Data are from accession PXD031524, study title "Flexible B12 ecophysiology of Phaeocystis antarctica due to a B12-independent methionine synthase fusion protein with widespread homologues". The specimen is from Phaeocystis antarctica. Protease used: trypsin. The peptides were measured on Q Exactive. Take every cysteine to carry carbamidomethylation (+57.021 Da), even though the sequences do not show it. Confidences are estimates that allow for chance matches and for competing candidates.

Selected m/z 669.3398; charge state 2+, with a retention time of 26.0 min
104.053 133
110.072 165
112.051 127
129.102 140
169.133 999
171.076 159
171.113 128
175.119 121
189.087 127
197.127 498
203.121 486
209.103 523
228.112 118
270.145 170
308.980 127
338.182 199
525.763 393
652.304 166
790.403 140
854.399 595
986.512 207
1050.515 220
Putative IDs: {"STVPVTTAASM[Oxidation]TR": "high"}
Mods: oxidation on M11 | Formula: C54H96N16O21S | Precursor error: -0.5 ppm | Intensity explained: 37% | Bond coverage: 5 of 12 | Measured neutral mass: 1336.665 Da
Annotation:
  104.053 imm. M
  171.076 b2-H2O
  175.119 y1
  189.087 b2
  270.145 b3-H2O
  525.763 y10(2+)
  652.304 y6
  790.403 y8-CH4SO
  854.399 y8
  1050.515 y10